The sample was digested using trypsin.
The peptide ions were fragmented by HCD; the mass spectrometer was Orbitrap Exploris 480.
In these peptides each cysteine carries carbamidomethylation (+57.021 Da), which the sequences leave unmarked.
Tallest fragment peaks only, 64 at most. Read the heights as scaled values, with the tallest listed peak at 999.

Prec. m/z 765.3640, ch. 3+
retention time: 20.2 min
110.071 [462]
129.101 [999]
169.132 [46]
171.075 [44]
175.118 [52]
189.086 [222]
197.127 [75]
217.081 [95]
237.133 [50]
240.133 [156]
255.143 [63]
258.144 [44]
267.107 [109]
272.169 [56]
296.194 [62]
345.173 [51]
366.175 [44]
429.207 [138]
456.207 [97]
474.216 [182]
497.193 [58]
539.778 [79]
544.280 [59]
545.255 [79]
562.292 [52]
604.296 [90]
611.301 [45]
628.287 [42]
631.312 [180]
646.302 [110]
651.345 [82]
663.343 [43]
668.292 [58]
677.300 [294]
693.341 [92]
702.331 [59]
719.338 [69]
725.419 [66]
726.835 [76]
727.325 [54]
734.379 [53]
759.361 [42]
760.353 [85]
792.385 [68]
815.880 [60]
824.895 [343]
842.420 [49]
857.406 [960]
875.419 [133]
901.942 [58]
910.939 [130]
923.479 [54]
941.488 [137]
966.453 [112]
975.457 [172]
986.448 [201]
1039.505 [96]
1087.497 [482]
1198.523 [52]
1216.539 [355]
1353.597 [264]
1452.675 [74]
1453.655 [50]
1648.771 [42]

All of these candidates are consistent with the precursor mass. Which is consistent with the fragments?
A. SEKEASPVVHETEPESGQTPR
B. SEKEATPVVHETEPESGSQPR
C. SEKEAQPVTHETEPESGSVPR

Answer: B, SEKEATPVVHETEPESGSQPR. For the b and y ions, the match counts are 10 for A, 30 for B and 10 for C.

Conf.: near certain, 99%
Fragment matches: 175.118 y1 +R, 272.169 y2 +P, 544.280 y5 +GSQ, 631.312 y6 +S, 760.353 y7 +E, 857.406 y8 +P, 429.207 y8^2, 986.448 y9 +E, 1087.497 y10 +T, 1216.539 y11 +E, 1353.597 y12 +H, 677.300 y12^2, 1452.675 y13 +V, 726.835 y13^2, 1648.771 y15 +PV, 824.895 y15^2, 875.419 y16^2 +T, 910.939 y17^2 +A, 975.457 y18^2 +E, 1039.505 y19^2 +K, 693.341 y19^3, 217.081 b2 +SE, 345.173 b3 +K, 474.216 b4 +E, 545.255 b5 +A, 646.302 b6 +T, 842.420 b8 +PV, 941.488 b9 +V, 539.778 b10^2 +H, 604.296 b11^2 +E, 719.338 b13^2 +TE, 255.143 y2-NH3, 1198.523 y11-H2O, 668.292 y12-H2O^2, 966.453 y18-H2O^2, 456.207 b4-H2O, 628.287 b6-H2O, 923.479 b9-H2O, 189.086 a2, 759.361 precursor-H2O^3, 169.132 int(PV-CO), 197.127 int(PV), 237.133 int(VH), 240.133 int(EK-H2O), 258.144 int(EK), 267.107 int(HE), 296.194 int(PVV), 366.175 int(VHE), 497.193 int(HETE), 562.292 int(PVVHE), 663.343 int(PVVHET), 110.071 H immonium